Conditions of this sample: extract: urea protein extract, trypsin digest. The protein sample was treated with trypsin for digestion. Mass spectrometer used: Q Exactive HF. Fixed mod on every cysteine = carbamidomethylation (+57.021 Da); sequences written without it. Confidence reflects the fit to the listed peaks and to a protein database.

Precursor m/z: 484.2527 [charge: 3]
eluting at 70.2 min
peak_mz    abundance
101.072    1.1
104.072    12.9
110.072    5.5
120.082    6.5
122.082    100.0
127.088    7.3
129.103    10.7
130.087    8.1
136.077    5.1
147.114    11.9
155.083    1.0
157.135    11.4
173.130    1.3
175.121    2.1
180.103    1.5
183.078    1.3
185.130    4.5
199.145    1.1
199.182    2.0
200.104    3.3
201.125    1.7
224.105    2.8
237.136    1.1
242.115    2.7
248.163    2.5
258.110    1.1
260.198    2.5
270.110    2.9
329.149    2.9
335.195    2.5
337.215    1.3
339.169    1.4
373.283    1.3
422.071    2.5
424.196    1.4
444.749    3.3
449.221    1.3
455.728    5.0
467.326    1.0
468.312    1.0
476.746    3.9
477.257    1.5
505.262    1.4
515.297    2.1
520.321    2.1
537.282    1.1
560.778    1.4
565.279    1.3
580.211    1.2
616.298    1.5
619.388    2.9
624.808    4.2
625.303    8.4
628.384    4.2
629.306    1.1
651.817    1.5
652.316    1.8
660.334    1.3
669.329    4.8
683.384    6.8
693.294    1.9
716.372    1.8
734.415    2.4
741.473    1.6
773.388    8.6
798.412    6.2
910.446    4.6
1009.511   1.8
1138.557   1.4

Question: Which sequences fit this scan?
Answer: LAQEVHGSFFSTK
Posterior probability: 99%

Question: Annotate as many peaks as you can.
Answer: 101.072: Q immonium; 110.072: H immonium; 120.082: F immonium; 129.103: y1-H2O; 130.087: y1-NH3; 147.114: y1; 157.135: a2; 185.130: b2; 248.163: y2; 329.149: internal AQE; 335.195: y3; 455.728: y8++; 505.262: y9++; 560.778: y10-H2O++; 624.808: y11-H2O++; 625.303: y11-NH3++; 660.334: y12-H2O++; 669.329: y12++; 716.372: y6; 773.388: y7; 910.446: y8; 1009.511: y9; 1138.557: y10